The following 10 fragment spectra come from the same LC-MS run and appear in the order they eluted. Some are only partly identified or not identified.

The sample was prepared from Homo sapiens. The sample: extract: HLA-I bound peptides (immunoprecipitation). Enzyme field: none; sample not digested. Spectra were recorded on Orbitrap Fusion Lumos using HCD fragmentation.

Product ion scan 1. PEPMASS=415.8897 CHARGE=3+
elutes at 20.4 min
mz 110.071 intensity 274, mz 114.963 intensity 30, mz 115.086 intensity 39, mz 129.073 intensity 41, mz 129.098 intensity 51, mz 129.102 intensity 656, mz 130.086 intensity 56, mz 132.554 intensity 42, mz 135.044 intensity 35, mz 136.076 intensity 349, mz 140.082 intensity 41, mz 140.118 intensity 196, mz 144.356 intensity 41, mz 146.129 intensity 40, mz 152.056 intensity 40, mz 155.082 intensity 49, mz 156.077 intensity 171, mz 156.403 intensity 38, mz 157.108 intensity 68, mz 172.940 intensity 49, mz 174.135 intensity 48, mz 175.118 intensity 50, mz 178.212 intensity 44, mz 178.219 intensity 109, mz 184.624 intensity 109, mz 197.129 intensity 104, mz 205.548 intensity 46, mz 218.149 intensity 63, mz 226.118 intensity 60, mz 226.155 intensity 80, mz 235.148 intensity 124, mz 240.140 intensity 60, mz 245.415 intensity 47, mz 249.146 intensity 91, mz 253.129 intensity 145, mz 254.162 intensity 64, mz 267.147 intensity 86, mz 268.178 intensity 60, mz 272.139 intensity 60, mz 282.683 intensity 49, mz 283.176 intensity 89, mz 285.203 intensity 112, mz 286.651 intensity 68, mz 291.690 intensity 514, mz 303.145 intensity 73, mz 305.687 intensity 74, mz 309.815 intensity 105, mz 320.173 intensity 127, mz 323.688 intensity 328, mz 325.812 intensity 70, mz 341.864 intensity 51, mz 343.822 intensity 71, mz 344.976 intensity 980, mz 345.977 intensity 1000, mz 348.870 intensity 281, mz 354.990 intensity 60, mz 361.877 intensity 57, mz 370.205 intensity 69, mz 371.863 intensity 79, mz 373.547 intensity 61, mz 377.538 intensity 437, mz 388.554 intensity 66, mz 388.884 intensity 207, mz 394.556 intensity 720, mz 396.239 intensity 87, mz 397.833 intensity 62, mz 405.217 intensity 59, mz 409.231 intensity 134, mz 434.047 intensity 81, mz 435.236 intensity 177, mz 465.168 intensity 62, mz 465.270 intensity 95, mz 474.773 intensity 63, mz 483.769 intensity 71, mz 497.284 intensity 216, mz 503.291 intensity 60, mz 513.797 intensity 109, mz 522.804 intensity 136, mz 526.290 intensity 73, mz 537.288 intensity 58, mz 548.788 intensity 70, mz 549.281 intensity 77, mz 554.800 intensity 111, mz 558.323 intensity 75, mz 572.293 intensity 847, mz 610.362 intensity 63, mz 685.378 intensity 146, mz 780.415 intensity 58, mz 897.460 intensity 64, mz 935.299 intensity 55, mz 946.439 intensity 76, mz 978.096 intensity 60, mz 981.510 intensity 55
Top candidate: RKM(+15.99)EIYRPH
ID confidence: very high
Intensity explained: 26%
Bonds covered: 6 of 8
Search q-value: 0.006
Neutral mass: 1244.647 Da
Assigned peaks:
156.08	y1
253.13	y2
409.23	y3
572.29	y4
286.65	y4++
685.38	y5
285.20	b2
897.46	y7-CH4SO
268.18	b2-NH3
497.28	b4-CH4SO
272.14	b4-H2O++
394.56	precursor-CH4SO+++
110.07	Imm-H
136.08	Imm-Y

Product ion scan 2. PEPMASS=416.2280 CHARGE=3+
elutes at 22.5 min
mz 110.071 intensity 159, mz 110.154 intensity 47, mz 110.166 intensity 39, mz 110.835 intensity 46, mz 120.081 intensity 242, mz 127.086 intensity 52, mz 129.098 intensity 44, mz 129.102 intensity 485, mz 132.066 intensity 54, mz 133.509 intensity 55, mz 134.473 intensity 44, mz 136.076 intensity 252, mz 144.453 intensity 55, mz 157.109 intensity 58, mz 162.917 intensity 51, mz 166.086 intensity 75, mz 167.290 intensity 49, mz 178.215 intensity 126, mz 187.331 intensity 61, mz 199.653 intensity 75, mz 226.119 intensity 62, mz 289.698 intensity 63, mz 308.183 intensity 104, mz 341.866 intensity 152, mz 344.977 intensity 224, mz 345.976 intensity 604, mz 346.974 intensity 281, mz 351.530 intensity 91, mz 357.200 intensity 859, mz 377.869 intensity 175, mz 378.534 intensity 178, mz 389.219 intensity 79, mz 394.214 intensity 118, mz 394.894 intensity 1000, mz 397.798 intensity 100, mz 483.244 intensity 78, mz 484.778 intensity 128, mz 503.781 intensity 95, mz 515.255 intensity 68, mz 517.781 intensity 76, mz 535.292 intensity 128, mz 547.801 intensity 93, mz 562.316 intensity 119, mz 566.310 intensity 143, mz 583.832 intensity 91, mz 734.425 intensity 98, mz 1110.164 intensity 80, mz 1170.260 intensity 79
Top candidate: no reliable match
Neutral mass: 1245.662 Da

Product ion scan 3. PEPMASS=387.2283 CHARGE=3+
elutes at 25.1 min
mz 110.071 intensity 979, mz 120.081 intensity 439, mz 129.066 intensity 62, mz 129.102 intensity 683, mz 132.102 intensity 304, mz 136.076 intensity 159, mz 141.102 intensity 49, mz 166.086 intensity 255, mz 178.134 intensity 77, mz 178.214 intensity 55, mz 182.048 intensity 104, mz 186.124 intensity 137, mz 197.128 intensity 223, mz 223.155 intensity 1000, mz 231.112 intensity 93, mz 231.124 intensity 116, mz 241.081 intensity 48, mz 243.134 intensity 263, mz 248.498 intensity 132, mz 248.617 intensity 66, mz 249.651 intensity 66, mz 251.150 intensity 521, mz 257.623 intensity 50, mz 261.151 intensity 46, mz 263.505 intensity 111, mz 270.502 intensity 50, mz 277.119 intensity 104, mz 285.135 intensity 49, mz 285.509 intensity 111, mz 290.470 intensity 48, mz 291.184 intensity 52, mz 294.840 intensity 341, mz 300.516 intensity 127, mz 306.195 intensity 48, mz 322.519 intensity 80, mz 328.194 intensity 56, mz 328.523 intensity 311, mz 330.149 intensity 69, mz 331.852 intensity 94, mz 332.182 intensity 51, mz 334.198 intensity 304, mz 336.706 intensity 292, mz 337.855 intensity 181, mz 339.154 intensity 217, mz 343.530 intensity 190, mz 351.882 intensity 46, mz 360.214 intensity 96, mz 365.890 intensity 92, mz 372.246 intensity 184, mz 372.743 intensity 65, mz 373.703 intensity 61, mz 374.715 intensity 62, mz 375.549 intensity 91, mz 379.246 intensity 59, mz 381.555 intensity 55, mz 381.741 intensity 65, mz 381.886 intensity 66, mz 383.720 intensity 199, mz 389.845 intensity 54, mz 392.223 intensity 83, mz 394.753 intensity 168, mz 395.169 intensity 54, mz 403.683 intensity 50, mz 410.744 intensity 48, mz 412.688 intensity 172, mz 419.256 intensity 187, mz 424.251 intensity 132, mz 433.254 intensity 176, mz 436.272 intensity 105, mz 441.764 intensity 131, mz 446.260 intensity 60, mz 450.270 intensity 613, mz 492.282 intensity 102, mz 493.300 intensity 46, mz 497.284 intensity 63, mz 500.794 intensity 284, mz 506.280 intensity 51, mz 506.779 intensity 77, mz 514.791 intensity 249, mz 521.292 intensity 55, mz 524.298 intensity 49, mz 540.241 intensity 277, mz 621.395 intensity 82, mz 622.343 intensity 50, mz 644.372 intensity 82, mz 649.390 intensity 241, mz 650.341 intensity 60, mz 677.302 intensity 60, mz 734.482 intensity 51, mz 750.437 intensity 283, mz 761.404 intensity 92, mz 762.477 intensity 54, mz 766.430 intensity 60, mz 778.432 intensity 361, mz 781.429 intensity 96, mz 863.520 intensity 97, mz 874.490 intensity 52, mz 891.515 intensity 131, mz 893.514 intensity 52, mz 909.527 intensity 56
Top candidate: HIKHRVQEL
ID confidence: high
Intensity explained: 34%
Bonds covered: 6 of 8
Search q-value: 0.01
Organism: Homo sapiens
Neutral mass: 1158.663 Da
Assigned peaks:
132.10	y1
644.37	y5
781.43	y6
261.15	y6+++
909.53	y7
251.15	b2
379.25	b3
336.71	b5++
450.27	b7++
514.79	b8++
243.13	y2-H2O
891.52	y7-H2O
446.26	y7-H2O++
249.65	b4-H2O++
328.19	b5-NH3++
506.28	b8-NH3++
223.16	a2
381.56	precursor-NH3+++
521.29	internal HRVQ
110.07	Imm-H
381.89	precursor-NH3+++ M+1

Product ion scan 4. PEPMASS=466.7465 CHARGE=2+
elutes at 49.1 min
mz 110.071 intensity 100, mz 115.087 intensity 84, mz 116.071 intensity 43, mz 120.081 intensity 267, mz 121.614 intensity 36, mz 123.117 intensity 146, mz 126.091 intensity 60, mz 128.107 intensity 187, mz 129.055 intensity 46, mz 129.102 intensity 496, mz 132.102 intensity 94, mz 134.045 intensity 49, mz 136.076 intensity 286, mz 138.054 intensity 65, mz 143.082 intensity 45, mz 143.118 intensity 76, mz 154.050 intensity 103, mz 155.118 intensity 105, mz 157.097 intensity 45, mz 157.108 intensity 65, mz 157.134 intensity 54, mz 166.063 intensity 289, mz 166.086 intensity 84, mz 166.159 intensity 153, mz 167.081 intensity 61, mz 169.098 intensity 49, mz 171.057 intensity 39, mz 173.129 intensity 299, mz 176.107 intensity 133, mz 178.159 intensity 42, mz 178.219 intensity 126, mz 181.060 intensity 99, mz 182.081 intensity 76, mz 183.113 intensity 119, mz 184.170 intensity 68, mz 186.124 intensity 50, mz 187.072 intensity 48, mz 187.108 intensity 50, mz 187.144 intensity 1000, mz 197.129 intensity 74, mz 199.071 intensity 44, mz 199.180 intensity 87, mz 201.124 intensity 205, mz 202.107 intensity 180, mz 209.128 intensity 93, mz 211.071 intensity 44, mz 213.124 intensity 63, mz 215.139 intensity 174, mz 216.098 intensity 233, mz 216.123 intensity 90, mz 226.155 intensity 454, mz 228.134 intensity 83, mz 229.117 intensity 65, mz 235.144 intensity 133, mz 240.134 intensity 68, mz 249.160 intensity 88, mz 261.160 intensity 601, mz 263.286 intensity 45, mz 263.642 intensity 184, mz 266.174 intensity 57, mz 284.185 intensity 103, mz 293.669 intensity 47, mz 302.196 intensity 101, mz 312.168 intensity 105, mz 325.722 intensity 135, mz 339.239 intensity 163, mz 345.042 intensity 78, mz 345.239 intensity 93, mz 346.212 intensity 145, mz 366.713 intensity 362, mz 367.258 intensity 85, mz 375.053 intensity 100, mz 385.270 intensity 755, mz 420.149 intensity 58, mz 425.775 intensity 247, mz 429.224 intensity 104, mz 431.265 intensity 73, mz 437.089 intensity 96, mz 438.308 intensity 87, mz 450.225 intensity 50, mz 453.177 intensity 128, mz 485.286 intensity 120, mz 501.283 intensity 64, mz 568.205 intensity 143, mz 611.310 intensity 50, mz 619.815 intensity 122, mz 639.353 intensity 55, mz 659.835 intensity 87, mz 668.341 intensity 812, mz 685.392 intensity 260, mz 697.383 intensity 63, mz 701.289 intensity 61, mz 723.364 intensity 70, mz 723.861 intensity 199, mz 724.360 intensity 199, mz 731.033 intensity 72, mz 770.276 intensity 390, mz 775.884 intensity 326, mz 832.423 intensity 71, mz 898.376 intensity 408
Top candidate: none found
Neutral mass: 931.478 Da

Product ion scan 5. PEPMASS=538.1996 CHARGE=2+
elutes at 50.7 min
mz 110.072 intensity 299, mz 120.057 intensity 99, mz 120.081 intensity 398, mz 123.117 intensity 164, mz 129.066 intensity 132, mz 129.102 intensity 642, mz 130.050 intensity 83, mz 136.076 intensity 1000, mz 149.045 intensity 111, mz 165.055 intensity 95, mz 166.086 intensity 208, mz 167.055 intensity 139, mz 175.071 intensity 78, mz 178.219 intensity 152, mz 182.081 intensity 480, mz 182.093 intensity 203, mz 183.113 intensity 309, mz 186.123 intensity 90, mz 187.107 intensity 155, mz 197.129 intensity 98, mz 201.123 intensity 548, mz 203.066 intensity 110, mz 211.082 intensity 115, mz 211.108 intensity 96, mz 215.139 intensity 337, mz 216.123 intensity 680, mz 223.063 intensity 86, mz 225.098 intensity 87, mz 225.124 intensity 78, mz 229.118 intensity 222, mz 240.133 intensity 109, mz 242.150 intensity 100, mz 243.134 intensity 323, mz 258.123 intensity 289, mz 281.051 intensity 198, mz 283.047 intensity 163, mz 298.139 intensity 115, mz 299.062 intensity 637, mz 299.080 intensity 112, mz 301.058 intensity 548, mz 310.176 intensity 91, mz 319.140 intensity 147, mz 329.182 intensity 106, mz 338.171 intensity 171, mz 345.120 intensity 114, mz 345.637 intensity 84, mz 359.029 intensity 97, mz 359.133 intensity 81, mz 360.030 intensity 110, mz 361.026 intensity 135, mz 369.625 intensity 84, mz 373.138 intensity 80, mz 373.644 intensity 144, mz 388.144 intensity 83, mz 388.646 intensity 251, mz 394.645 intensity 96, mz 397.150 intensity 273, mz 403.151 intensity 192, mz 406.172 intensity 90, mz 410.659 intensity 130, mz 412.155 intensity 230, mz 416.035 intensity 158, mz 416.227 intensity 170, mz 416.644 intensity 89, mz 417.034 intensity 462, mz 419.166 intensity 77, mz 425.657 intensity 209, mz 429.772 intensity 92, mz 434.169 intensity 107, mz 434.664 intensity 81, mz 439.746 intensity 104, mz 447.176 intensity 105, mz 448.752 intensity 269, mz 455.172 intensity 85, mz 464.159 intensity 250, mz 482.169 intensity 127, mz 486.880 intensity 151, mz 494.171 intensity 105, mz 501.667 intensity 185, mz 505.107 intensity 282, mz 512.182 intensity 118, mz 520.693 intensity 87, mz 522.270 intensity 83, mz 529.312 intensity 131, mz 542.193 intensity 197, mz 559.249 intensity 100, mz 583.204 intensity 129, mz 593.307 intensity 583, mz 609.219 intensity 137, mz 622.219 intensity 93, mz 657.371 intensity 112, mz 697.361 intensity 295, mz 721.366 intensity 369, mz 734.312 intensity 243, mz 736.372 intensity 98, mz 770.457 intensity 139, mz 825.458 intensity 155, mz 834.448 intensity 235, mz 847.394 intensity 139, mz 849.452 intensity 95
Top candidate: no confident match
Neutral mass: 1074.385 Da

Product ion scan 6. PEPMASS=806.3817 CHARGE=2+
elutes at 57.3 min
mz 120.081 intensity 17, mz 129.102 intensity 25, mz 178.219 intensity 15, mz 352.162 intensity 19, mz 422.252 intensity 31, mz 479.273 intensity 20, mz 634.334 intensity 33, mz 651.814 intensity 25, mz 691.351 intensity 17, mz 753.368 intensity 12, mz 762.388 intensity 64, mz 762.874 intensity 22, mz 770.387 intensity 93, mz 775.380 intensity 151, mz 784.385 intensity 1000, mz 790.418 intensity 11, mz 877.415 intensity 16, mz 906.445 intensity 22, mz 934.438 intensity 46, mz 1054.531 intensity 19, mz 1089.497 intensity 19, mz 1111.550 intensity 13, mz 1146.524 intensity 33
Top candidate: no confident match
Neutral mass: 1610.749 Da

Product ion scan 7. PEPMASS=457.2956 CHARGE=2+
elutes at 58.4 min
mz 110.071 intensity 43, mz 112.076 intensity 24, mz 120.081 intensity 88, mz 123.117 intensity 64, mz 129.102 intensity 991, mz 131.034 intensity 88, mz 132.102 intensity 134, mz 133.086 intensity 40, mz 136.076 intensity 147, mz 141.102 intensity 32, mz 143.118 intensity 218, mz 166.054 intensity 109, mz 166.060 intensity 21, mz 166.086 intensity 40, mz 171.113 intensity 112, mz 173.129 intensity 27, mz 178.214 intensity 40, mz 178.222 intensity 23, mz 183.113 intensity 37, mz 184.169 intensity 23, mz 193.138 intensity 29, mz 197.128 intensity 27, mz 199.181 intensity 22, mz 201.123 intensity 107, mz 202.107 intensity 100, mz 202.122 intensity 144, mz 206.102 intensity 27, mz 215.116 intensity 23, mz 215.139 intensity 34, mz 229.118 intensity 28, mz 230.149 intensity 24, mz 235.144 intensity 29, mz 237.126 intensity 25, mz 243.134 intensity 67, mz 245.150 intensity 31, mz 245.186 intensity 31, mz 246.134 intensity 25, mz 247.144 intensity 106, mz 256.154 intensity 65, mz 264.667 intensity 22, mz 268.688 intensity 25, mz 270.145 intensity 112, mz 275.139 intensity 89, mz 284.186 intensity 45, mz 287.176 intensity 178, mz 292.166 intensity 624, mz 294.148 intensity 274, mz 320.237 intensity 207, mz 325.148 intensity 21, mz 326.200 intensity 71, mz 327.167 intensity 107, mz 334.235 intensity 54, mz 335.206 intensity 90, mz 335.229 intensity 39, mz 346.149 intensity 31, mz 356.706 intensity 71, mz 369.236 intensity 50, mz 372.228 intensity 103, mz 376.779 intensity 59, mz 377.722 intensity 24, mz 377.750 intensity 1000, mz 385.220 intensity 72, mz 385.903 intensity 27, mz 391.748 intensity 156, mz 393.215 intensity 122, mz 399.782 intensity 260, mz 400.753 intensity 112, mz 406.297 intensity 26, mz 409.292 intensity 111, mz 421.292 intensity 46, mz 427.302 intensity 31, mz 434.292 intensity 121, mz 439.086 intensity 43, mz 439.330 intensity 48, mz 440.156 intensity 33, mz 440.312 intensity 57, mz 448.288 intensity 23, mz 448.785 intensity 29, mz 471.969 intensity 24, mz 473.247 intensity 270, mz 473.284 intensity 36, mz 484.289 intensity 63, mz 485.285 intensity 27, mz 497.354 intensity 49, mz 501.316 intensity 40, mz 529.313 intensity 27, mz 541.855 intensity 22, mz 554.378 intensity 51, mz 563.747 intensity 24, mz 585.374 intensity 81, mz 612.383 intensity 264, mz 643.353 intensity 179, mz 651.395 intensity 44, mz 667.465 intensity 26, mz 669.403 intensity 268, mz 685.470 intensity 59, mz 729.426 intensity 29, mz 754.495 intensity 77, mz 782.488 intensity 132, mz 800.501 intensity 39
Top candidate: DLRVKGIL
ID confidence: high
Intensity explained: 20%
Bonds covered: 7 of 7
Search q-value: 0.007
Organism: Homo sapiens
Neutral mass: 912.577 Da
Assigned peaks:
132.10	y1
245.19	y2
685.47	y6
399.78	y7++
229.12	b2
385.22	b3
484.29	b4
612.38	b5
669.40	b6
335.21	b6++
782.49	b7
391.75	b7++
651.40	b6-H2O
326.20	b6-H2O++
201.12	a2
754.50	a7
448.29	precursor-H2O++
448.79	precursor-NH3++

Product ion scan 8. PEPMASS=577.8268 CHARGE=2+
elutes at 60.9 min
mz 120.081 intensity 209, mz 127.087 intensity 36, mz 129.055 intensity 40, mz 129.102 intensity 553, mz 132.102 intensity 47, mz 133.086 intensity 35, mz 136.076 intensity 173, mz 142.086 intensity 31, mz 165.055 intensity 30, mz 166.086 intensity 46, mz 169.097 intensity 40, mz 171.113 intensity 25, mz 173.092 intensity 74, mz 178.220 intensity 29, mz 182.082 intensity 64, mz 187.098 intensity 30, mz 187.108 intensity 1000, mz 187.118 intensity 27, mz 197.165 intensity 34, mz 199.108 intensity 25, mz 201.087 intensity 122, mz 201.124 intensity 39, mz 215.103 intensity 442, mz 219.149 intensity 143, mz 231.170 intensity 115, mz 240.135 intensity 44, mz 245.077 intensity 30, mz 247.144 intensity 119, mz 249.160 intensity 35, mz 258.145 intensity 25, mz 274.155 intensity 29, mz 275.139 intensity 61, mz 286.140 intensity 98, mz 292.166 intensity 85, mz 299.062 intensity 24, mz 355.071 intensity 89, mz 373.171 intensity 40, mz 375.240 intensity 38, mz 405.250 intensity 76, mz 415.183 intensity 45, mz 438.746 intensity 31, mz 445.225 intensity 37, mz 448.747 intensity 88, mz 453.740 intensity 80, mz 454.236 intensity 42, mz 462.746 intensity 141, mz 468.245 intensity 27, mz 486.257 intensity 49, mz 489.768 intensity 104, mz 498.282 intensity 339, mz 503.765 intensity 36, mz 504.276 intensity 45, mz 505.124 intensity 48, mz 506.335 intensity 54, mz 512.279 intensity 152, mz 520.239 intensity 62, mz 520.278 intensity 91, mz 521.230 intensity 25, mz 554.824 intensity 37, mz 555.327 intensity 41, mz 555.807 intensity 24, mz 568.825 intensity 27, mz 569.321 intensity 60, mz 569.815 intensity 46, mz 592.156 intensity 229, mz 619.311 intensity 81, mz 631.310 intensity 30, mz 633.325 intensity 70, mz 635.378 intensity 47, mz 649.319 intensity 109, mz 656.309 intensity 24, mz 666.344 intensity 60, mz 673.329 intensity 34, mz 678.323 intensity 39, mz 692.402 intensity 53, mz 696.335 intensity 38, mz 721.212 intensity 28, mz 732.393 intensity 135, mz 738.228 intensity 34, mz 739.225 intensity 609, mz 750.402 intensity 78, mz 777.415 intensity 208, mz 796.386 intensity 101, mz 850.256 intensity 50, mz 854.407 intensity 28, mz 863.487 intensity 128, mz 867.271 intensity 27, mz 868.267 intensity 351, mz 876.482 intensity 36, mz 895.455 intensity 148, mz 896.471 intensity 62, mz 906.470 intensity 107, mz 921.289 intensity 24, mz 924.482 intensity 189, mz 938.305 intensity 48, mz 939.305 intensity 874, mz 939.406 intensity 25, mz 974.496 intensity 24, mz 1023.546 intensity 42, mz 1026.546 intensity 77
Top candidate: KEDFLVYKL
ID confidence: high
Intensity explained: 13%
Bonds covered: 8 of 8
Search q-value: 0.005
Organism: Homo sapiens
Neutral mass: 1153.639 Da
Assigned peaks:
132.10	y1
1026.55	y8
258.15	b2
373.17	b3
520.24	b4
633.33	b5
732.39	b6
895.46	b7
1023.55	b8
512.28	b8++
240.14	b2-H2O
503.77	b8-NH3++
568.83	precursor-H2O++
120.08	Imm-F
136.08	Imm-Y
Looks chimeric with: KYLKDFEIV (2+, m/z 577.83): y2 231.17, b2 292.17, b3 405.25, y6 750.40, y7 863.49, b7 924.48

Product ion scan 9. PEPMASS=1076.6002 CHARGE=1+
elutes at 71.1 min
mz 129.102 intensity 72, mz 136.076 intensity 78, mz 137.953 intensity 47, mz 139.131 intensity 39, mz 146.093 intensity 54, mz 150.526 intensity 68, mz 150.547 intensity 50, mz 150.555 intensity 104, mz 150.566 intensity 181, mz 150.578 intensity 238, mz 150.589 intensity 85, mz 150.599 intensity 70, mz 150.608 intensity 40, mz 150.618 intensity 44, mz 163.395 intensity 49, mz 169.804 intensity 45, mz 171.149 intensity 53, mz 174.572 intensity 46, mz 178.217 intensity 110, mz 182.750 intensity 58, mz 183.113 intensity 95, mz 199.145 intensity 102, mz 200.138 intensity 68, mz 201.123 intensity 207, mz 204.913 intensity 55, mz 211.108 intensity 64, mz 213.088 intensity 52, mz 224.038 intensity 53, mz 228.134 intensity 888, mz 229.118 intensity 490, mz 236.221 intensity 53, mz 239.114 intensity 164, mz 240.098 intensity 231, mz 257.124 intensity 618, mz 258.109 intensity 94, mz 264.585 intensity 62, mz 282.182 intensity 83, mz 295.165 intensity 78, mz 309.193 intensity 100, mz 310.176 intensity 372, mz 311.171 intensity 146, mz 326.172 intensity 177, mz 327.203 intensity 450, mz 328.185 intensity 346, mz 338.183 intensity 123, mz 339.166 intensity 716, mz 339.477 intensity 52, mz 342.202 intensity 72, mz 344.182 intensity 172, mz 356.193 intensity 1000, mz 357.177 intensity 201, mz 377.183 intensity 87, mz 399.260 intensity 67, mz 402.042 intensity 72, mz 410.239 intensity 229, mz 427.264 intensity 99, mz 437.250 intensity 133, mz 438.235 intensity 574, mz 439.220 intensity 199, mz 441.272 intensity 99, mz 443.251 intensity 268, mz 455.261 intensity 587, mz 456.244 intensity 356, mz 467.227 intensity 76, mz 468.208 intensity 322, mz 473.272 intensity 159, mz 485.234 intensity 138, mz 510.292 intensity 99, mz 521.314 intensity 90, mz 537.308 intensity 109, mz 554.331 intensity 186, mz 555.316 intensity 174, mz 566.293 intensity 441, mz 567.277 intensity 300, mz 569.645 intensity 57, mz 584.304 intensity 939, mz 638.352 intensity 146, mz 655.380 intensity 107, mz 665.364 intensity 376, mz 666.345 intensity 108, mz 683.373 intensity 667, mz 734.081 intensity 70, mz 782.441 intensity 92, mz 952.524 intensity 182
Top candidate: EVVQQVVLY
ID confidence: high
Intensity explained: 45%
Bonds covered: 6 of 8
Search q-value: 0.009
Organism: Homo sapiens
Neutral mass: 1075.593 Da
Assigned peaks:
295.17	y2
229.12	b2
328.19	b3
456.24	b4
584.30	b5
683.37	b6
782.44	b7
438.24	b4-H2O
439.22	b4-NH3
566.29	b5-H2O
567.28	b5-NH3
665.36	b6-H2O
666.35	b6-NH3
201.12	a2
655.38	a6
327.20	internal VVQ
356.19	internal VQQ
455.26	internal VVQQ
136.08	Imm-Y

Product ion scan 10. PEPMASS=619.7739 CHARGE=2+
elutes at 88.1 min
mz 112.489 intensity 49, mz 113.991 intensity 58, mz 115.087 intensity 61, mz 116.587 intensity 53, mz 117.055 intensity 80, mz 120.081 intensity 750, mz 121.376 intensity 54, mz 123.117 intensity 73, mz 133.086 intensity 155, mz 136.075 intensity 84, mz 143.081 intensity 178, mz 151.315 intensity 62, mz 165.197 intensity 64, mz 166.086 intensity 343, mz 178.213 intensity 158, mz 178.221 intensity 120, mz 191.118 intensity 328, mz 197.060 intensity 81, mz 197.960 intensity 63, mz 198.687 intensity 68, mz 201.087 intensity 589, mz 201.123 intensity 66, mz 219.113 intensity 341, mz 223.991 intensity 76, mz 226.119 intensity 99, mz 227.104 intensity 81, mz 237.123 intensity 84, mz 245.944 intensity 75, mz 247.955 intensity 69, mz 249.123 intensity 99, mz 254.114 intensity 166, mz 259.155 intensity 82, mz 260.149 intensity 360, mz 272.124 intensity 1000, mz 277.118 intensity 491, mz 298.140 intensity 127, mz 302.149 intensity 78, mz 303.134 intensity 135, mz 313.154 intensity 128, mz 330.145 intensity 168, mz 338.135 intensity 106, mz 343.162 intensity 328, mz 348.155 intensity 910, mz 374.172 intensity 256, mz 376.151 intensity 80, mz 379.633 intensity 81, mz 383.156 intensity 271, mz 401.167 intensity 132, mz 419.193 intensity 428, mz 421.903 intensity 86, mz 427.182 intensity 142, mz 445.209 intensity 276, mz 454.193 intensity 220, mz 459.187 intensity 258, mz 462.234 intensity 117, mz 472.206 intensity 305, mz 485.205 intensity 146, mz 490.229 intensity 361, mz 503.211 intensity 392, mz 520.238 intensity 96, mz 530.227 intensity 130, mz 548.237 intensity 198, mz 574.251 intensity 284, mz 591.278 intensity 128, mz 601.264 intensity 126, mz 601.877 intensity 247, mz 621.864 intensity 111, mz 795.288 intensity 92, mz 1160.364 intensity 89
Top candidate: not identified
Neutral mass: 1237.533 Da